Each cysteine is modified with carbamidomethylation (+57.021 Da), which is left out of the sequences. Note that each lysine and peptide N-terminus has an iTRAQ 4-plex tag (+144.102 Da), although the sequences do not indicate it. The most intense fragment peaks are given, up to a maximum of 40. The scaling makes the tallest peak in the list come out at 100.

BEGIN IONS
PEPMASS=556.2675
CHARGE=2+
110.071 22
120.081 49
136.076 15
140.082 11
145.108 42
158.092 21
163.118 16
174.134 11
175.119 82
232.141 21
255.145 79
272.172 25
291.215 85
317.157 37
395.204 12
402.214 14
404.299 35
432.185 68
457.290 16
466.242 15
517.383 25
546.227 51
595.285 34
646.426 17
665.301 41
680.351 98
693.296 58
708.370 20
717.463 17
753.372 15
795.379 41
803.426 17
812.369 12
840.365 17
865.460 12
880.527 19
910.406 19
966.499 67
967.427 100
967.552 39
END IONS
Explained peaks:
| m/z | ion |
|---|---|
| 175.119 | y1 +R |
| 272.172 | y2 +P |
| 680.351 | y6 |
| 795.379 | y7 +D |
| 910.406 | y8 +D |
| 317.157 | b2 +GD |
| 432.185 | b3 +D |
| 546.227 | b5 +GG |
| 693.296 | b6 +F |
| 840.365 | b7 +F |
| 158.092 | y1-NH3 |
| 255.145 | y2-NH3 |
| 402.214 | y3-NH3 |
| 174.134 | a1 |
| 665.301 | a6 |
| 812.369 | a7 |
| 120.081 | imm F |
| 145.108 | intact tag |
Proposed sequence: GDDGGFFPR, probability 99%
Modifications: only the fixed ones
Chemical formula: C47[13C]3H70N13[15N]O15
Monoisotopic mass: 1110.5216 Da
Explained intensity: 55%
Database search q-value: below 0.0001
Protein: Transmembrane 9 superfamily member 1 (Tm9sf1, Q9DBU0)
Organism: Mus musculus

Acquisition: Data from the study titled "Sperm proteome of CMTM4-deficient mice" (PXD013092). Sample source (organism): Mus musculus. The sample: material: sperm; itraq mix: Cmtm4 knockout and wild type. Proteins were digested with trypsin. Recorded on Q Exactive.